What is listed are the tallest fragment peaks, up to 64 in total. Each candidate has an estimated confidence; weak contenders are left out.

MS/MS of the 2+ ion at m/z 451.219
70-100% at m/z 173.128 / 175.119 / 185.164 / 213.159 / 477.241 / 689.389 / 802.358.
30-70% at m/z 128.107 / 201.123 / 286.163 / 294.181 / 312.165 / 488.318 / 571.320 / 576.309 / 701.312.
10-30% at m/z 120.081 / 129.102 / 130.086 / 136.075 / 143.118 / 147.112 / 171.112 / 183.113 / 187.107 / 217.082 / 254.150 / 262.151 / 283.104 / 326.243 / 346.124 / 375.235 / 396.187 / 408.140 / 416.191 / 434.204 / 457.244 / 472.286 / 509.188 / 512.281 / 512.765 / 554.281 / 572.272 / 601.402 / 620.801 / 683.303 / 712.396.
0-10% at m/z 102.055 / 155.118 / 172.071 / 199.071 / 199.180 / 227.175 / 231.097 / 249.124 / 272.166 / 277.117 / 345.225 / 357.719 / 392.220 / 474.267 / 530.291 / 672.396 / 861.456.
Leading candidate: VTEDYFK
How sure: near certain, 99%
Next best: none
PTMs: none; Molecular formula: C42H60N8O14; Monoisotopic mass: 900.4229 Da; Intensity explained: 34%; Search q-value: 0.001; Precursor neutral mass: 900.423 Da
Assigned peaks:
147.112: y1
294.181: y2
457.244: y3
572.272: y4
701.312: y5
802.358: y6
201.123: b2
129.102: y1-H2O
130.086: y1-NH3
683.303: y5-H2O
183.113: b2-H2O
173.128: a2
346.124: TED internal
408.140: EDY internal
509.188: TEDY internal
102.055: immonium E
120.081: immonium F
136.075: immonium Y
Likely co-fragmented peptide: VLLVGGSTR/2 at m/z 451.28, with y1 175.119, b2 213.159, b3 326.243, y5 477.241, y6 576.309, y7 689.389

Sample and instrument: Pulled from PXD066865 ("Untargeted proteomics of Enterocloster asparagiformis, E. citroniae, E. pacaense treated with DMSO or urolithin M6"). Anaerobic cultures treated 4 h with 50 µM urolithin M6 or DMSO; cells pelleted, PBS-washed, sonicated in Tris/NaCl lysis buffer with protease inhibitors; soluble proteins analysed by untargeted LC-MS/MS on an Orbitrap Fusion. The sample: material: cell lysate; treatment: vehicle (DMSO); time: 4 h. Cleaved with trypsin. Spectrometer: Orbitrap Fusion.